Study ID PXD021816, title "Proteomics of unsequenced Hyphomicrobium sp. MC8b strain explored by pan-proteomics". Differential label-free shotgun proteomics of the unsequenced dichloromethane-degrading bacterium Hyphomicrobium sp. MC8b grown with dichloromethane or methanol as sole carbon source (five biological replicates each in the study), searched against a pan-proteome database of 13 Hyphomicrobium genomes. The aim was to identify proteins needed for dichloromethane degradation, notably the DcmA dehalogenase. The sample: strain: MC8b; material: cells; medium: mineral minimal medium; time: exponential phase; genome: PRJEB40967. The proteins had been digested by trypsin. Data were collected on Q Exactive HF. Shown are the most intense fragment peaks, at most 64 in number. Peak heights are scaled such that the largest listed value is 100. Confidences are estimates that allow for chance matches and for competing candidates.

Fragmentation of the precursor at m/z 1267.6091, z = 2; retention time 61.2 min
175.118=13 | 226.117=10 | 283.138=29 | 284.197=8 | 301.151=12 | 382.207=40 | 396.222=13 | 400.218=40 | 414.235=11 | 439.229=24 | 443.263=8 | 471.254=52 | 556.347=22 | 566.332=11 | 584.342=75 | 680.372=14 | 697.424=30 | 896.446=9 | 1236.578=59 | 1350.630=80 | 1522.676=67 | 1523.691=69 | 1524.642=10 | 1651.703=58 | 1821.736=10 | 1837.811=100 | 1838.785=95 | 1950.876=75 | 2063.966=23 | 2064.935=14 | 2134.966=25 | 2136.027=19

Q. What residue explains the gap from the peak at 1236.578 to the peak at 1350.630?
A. Gap 114.052: asparagine (N), residue mass 114.043.

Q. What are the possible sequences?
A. GDKVAIIWEGDNPNESEQITYR
Estimated confidence: 0.99
Runners-up: none

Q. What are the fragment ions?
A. 175.12 (y1) | 439.23 (y3) | 680.37 (y5) | 896.45 (y7) | 1236.58 (y10) | 1350.63 (y11) | 1522.68 (y13) | 1651.70 (y14) | 1837.81 (y15) | 1950.88 (y16) | 2063.97 (y17) | 301.15 (b3) | 400.22 (b4) | 471.25 (b5) | 584.34 (b6) | 697.42 (b7) | 283.14 (b3-H2O) | 382.21 (b4-H2O) | 566.33 (b6-H2O) | 443.26 (a5) | 556.35 (a6) | 284.20 (int VAI) | 414.24 (int DKVA) | 1523.69 (y13 isotope)

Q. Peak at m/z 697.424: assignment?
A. The peak at m/z 697.424 is the ion b7, which here means the first 7 residues (GDKVAII), charge 1+.

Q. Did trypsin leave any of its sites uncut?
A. Cleavage did not occur after K3; the total is 1.

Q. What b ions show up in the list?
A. b3, b4, b5, b6 and b7.

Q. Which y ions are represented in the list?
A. y1, y3, y5, y7, y10, y11, y13, y14, y15, y16 and y17.